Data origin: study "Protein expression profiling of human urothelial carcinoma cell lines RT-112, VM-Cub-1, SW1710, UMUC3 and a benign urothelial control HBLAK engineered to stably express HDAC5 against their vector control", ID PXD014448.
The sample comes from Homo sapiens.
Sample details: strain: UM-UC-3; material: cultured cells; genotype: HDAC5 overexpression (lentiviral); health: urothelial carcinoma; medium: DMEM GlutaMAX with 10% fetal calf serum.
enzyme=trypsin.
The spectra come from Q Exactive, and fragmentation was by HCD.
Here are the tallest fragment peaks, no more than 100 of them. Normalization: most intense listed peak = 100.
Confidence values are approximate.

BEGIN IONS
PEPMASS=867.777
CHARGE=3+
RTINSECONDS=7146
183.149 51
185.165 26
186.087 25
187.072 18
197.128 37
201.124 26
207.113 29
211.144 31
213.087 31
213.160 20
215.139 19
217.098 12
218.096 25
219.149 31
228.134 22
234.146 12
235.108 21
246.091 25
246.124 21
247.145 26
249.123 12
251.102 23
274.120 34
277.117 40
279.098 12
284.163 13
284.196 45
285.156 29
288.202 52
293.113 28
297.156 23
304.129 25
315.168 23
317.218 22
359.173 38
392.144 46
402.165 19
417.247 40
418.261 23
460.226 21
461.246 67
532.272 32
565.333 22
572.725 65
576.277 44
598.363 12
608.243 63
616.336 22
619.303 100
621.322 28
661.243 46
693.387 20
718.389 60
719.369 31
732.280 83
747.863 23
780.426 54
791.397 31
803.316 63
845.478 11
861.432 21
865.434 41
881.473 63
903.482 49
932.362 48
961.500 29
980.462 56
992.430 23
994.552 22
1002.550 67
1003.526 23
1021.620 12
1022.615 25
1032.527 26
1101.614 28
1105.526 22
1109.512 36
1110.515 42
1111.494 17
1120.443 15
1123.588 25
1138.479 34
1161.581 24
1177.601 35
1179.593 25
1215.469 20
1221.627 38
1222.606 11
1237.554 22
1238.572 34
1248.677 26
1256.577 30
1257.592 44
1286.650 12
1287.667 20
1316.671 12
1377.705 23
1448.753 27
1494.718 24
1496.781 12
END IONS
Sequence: GIIYGTDGQEAPIYELTSQFTGLK 90%
Mods: none
Formula: C118H181N27O39
Intensity explained: 12%
Cleavages seen: 11 of 23
Protein's organism: Homo sapiens
Order not shown by the fragments: G1-I3, Y4-A11, P12-I13, G22-K24
Peak assignments: 201.124 is y(4)-NH3++; 284.196 is b(3); 317.218 is y(3); 418.261 is y(4); 565.333 is y(5); 693.387 is y(6); 780.426 is y(7); 881.473 is y(8); 994.552 is y(9); 1105.526 is b(11); 1123.588 is y(10); 1286.650 is y(11); 1496.781 is y(13)